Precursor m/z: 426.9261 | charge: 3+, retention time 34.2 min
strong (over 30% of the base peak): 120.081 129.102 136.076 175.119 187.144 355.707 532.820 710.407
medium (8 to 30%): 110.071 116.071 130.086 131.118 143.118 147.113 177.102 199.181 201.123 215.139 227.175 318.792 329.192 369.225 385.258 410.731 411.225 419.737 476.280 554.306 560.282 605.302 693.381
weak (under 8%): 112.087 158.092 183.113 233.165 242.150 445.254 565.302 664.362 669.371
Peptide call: TLLLQPAGRPGR
Match confidence: almost certain
Modifications: none | Matched intensity: 51% | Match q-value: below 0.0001 | Protein: Prostaglandin-H2 D-isomerase (Q9N2C2) | Protein positions: 93-104 | Taxon: Oryctolagus cuniculus | Order taken from the database: T1-L2, P6-R9, P10-G11
Peak labels: y(1) at 175.119, y(3) at 329.192, y(7) at 710.407, y(7)^2+ at 355.707, y(8)^2+ at 419.737, y(9)^2+ at 476.280, y(10)^2+ at 532.820, b(2) at 215.139, y(1)-NH3 at 158.092, y(7)-NH3 at 693.381, y(8)-NH3^2+ at 411.225, a(2) at 187.144, int. LL-CO at 199.181, int. LL at 227.175, int. LQ at 242.150, imm R-NH3 at 112.087

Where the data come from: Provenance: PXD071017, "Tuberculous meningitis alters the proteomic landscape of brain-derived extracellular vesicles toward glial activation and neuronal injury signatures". The sample is from Oryctolagus cuniculus. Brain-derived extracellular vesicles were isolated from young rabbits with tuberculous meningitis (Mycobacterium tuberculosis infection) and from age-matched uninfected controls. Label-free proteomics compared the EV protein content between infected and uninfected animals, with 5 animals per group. The peptides come from proteins digested with trypsin. Measurements were performed with Orbitrap Exploris 240 as the instrument.